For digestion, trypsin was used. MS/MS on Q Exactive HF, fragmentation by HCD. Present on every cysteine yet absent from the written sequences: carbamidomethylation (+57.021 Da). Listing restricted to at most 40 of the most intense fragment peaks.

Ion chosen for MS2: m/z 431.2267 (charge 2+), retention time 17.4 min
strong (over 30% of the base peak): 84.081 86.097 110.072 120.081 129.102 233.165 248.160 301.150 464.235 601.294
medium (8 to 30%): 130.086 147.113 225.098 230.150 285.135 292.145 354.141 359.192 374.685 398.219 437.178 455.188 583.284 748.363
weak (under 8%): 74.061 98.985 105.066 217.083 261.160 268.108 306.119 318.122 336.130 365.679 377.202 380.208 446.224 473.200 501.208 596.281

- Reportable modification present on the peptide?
  No, nothing to report.

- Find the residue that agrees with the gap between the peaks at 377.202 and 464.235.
  The match is serine (S): gap 87.033, residue mass 87.032.

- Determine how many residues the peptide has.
  7 residues long.

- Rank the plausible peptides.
  LFHSETK (almost certain)

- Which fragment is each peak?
  imm. T	74.061
imm. K-NH3	84.081
imm. L/I	86.097
imm. H	110.072
imm. F	120.081
y1-H2O+	129.102
y1-NH3+	130.086
y1+	147.113
internal SE	217.083
internal HS	225.098
y2-H2O+	230.150
a2+	233.165
y2+	248.160
b2+	261.160
internal FH	285.135
y5-H2O++	292.145
y5++	301.150
internal HSE-H2O	336.130
internal HSE	354.141
y3-H2O+	359.192
y6-H2O++	365.679
y6++	374.685
y3+	377.202
b3-H2O+	380.208
b3+	398.219
y4-H2O+	446.224
internal HSET	455.188
y4+	464.235
internal FHSE	501.208
y5-H2O+	583.284
b5-H2O+	596.281
y5+	601.294
y6+	748.363

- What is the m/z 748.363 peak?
  mz=748.363; ion=y6+; description=the last 6 residues (FHSETK), charge 1+